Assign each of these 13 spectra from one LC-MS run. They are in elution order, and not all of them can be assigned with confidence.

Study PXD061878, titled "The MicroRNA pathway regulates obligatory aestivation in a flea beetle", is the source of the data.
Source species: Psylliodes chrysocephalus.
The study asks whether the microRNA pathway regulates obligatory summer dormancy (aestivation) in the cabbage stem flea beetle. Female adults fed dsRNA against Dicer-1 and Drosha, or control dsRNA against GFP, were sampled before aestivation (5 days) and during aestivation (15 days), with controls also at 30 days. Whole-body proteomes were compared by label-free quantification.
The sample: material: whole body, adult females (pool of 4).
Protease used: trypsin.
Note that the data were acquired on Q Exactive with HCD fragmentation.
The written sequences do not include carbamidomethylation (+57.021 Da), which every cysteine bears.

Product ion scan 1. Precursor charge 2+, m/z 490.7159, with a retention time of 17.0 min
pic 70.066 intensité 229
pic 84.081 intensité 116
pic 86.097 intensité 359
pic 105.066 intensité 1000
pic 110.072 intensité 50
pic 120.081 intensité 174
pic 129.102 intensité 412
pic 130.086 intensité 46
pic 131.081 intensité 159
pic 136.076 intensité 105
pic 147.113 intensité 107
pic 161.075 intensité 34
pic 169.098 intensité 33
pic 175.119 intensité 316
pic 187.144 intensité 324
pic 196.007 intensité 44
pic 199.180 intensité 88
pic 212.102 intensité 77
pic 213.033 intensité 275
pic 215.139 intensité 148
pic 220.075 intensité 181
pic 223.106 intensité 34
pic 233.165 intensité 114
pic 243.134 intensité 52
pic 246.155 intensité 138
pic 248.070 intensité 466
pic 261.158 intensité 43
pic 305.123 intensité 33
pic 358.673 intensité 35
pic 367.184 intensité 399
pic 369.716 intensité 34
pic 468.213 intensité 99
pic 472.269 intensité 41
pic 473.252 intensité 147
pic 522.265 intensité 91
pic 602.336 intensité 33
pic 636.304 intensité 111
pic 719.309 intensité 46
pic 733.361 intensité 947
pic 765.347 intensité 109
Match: SCPNFEAR, probability 0.85
Peak assignments: 70.066 imm P, 120.081 imm F, 175.119 y1, 212.102 PN internal, 220.075 a2, 246.155 y2, 248.070 b2, 358.673 y6-17(2+), 367.184 y6(2+), 522.265 y4, 636.304 y5, 733.361 y6

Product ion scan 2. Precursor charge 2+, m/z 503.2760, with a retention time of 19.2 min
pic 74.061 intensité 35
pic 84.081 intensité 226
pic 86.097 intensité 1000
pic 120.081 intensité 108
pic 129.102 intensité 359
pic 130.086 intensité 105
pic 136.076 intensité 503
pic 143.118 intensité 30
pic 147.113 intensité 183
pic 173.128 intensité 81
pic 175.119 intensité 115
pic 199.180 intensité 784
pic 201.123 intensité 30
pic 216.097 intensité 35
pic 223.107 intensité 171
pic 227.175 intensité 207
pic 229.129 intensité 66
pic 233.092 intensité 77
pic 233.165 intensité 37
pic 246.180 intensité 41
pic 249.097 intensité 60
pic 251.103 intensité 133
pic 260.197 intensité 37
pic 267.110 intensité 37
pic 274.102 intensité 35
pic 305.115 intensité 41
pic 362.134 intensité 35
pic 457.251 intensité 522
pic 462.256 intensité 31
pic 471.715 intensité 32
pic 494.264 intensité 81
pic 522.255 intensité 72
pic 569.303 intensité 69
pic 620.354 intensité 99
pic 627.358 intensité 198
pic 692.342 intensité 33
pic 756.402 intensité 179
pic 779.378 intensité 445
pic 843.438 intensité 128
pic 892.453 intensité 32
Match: LLSTESEVK, probability 0.90
Peak assignments: 74.061 imm T, 84.081 imm K-17, 86.097 imm L/I, 129.102 y1-18, 130.086 y1-17, 147.113 y1, 173.128 LS-28 internal, 199.180 a2, 201.123 LS internal, 227.175 b2, 246.180 y2, 462.256 y4, 692.342 y6, 779.378 y7, 892.453 y8

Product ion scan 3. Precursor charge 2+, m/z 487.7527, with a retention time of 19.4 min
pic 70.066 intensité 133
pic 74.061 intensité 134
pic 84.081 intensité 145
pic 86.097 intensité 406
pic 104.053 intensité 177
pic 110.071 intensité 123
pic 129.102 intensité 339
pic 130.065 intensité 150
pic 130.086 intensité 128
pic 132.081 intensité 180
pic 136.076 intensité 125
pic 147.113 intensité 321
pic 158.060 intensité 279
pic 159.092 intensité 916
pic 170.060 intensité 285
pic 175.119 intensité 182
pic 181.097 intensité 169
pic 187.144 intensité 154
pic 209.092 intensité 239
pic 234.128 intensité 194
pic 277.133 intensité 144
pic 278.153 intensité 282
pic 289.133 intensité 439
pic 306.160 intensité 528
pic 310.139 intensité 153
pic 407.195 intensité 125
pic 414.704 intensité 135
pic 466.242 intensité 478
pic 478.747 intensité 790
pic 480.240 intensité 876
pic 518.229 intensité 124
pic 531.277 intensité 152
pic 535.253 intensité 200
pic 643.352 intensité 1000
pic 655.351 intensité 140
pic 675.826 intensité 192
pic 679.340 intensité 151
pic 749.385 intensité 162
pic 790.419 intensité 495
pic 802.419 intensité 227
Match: QPTLQEMK, probability 0.90
Peak assignments: 70.066 imm P, 74.061 imm T, 84.081 imm K-17, 86.097 imm L/I, 104.053 imm M, 129.102 y1-18, 130.086 y1-17, 147.113 y1, 209.092 b2-17, 278.153 y2, 310.139 b3-17, 407.195 y3, 478.747 p-18(2+), 518.229 y4-17, 535.253 y4, 679.340 b6-18, 749.385 y6

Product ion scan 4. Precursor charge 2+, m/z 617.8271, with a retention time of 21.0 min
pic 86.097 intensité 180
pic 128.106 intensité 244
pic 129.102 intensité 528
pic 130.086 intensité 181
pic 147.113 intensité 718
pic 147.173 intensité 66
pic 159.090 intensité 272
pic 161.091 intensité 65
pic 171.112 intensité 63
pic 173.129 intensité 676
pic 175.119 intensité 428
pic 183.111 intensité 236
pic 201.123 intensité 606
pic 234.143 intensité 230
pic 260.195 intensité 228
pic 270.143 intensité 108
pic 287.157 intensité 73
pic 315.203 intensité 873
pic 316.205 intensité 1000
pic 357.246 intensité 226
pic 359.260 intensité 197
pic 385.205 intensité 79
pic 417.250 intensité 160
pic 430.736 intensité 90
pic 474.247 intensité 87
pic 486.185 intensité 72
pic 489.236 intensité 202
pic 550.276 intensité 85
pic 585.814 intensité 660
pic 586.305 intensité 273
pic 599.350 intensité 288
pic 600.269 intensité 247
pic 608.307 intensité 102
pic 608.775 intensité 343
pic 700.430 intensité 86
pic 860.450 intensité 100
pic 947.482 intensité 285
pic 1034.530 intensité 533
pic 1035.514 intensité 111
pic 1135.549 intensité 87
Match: VTSSCNNIVIK, probability 0.99
Peak assignments: 86.097 imm L/I, 129.102 y1-18, 130.086 y1-17, 147.113 y1, 173.129 a2, 183.111 b2-18, 201.123 b2, 260.195 y2, 270.143 b3-18, 359.260 y3, 430.736 y7(2+), 474.247 y8(2+), 700.430 y6, 860.450 y7, 947.482 y8, 1034.530 y9, 1135.549 y10

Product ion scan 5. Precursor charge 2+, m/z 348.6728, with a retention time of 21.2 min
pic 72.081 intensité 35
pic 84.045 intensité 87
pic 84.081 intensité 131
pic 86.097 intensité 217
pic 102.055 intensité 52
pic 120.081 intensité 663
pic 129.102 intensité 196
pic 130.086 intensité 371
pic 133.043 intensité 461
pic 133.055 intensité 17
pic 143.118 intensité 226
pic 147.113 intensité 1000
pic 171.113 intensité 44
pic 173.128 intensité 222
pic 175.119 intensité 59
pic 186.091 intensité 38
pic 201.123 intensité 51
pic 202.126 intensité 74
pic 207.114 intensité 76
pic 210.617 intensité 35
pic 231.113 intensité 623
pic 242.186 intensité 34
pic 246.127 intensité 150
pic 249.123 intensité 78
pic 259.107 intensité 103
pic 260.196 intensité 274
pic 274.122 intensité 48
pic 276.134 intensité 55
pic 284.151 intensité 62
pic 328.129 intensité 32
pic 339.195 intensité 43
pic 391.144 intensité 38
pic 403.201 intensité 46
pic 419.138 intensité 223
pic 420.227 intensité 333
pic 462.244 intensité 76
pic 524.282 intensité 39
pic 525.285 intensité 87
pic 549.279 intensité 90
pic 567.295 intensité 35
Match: unidentified

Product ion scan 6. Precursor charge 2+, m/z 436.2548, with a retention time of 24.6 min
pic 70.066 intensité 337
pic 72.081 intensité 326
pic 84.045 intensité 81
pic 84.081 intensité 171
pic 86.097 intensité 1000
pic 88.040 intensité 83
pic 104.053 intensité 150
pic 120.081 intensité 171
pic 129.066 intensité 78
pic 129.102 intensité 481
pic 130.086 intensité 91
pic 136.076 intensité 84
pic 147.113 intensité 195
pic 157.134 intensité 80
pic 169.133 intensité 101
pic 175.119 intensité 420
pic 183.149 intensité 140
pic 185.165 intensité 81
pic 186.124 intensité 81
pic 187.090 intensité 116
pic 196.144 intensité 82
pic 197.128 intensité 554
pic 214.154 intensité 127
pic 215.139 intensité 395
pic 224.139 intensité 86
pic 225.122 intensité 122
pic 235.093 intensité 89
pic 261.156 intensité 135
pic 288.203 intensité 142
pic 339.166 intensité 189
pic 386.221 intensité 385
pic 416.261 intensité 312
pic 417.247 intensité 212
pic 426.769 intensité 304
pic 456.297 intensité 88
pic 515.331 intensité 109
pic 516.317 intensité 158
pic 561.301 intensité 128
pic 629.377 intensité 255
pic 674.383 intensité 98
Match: QIDVQLR, probability 0.80
Peak assignments: 72.081 imm V, 84.045 imm Q-17, 86.097 imm L/I, 88.040 imm D, 175.119 y1, 214.154 a2, 224.139 b2-18, 225.122 b2-17, 288.203 y2, 339.166 b3-18, 416.261 y3, 515.331 y4

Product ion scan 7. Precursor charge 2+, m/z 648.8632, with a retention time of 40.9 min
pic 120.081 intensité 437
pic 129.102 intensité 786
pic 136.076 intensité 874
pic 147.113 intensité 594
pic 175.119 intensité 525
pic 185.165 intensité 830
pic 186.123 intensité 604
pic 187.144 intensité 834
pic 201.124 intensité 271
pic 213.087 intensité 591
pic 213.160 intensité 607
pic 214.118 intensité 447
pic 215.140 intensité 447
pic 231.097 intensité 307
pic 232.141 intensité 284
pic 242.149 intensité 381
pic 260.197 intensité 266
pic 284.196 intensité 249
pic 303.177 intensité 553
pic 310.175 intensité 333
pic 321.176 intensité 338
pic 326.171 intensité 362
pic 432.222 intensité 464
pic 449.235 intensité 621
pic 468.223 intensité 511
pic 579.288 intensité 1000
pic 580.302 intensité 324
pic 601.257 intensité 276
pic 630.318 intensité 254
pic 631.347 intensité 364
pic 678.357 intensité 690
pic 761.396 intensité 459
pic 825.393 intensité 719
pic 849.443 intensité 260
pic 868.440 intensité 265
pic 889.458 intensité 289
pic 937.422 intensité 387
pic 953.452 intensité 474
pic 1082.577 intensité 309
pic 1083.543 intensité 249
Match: unknown

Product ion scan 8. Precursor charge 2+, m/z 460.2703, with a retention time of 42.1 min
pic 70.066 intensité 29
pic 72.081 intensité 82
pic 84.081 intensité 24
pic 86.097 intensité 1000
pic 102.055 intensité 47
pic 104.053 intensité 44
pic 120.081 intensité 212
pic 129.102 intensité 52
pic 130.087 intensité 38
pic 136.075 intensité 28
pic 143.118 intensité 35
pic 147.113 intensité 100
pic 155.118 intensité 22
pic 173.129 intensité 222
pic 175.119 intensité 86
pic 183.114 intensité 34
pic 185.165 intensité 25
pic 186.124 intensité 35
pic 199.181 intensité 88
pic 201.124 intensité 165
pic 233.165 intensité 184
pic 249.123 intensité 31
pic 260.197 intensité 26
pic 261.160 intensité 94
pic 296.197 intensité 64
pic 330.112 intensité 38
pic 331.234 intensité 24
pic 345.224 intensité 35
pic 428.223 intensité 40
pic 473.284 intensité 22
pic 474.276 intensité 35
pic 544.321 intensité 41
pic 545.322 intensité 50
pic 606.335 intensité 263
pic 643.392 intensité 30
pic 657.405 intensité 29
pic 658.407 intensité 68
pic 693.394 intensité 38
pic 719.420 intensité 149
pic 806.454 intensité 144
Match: LSLFNAVR, probability 0.85
Peak assignments: 72.081 imm V, 86.097 imm L/I, 120.081 imm F, 173.129 a2, 175.119 y1, 183.114 b2-18, 201.124 b2, 233.165 LF-28 internal, 261.160 LF internal, 296.197 b3-18, 345.224 y3, 606.335 y5, 719.420 y6, 806.454 y7

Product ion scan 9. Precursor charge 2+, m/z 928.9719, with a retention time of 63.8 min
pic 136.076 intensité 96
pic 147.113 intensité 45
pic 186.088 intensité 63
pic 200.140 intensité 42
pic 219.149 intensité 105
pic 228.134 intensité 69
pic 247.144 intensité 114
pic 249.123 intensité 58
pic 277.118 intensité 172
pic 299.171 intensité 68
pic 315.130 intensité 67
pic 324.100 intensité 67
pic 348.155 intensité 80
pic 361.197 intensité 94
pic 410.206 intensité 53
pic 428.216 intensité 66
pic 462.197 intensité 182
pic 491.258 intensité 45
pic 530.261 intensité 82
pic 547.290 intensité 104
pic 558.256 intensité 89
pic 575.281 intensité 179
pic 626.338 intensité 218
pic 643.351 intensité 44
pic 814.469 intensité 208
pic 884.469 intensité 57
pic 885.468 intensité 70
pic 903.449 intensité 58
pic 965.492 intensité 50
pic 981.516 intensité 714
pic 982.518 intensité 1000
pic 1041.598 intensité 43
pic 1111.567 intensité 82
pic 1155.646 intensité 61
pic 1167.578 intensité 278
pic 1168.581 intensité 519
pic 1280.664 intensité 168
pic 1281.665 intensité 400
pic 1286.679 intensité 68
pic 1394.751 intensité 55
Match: unassigned
Part of the spectrum fits: FEANIIGEPPPTVEWR (2+, m/z 927.97): 277.118 b2, 348.155 b3, 361.197 y2, 462.197 b4, 575.281 b5, 981.516 y8, 1167.578 y10, 1280.664 y11

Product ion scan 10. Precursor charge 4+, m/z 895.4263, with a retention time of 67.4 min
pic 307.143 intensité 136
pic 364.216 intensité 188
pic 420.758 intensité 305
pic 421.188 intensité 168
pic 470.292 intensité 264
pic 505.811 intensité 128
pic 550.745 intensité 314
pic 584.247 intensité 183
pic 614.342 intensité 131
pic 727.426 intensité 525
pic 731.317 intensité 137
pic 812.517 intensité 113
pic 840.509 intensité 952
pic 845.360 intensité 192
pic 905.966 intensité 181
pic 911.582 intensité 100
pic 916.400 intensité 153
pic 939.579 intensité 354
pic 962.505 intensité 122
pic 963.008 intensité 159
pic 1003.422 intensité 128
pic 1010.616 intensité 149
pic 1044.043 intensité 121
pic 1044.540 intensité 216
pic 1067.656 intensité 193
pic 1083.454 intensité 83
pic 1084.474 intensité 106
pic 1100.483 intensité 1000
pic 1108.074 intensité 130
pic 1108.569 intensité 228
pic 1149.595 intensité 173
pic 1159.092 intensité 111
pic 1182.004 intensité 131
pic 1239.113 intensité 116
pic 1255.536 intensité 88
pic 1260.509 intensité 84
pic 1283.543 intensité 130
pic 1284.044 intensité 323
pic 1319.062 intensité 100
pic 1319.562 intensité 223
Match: no confident match

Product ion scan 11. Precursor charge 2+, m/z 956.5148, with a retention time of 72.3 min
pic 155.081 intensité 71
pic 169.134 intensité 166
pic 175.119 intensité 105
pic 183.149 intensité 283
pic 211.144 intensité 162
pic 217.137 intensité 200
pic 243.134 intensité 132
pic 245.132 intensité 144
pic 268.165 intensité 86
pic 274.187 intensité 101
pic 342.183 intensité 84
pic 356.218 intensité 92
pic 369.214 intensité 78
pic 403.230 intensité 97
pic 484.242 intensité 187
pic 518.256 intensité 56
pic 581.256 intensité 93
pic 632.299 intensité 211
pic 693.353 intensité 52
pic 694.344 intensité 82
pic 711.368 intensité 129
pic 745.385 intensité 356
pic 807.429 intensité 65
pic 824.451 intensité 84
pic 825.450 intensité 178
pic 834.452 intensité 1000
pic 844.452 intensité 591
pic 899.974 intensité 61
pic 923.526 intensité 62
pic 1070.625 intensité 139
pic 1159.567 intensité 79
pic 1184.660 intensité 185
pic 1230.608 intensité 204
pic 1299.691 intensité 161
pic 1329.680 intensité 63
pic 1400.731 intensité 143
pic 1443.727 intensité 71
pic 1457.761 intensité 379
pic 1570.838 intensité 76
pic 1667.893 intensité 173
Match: LMPLGTDNLIVINDEVR, probability 0.99
Peak assignments: 175.119 y1, 183.149 PL-28 internal, 211.144 PL internal, 217.137 a2, 245.132 b2, 268.165 PLG internal, 274.187 y2, 342.183 b3, 369.214 PLGT internal, 403.230 y3, 484.242 PLGTD internal, 518.256 y4, 632.299 y5, 745.385 y6, 825.450 y15-18(2+), 834.452 y15(2+), 844.452 y7, 899.974 y16(2+), 1070.625 y9, 1184.660 y10, 1299.691 y11, 1400.731 y12, 1457.761 y13, 1570.838 y14, 1667.893 y15

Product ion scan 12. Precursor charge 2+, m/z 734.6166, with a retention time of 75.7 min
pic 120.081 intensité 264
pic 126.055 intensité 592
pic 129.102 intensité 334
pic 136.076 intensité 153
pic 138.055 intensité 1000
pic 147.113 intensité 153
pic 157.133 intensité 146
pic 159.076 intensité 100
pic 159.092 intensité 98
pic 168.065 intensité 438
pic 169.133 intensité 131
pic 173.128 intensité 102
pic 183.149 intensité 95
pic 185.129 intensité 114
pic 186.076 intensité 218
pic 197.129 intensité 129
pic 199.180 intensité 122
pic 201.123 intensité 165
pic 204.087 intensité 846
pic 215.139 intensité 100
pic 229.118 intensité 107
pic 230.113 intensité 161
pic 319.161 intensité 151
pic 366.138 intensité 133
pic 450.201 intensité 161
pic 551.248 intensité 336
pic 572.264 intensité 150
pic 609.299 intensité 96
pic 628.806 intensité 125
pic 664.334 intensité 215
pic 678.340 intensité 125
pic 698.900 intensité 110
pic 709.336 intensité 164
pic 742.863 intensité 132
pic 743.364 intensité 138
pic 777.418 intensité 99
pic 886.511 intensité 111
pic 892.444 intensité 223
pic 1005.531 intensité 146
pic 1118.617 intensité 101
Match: none found

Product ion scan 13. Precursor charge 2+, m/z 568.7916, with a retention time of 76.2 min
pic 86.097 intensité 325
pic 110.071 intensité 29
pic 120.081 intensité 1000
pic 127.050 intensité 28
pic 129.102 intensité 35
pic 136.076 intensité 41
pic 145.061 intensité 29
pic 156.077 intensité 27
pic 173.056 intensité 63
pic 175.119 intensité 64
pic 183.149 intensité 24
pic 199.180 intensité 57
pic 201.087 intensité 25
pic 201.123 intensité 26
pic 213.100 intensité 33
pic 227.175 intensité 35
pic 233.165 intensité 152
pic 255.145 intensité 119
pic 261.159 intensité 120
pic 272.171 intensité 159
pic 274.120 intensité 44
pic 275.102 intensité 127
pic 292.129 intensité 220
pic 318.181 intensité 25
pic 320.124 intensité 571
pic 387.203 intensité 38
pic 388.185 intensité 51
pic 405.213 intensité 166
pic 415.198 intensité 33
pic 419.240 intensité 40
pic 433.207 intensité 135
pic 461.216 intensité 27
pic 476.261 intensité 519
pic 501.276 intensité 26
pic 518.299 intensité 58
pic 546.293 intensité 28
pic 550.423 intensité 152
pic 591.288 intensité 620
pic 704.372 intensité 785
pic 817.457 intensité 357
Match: unassigned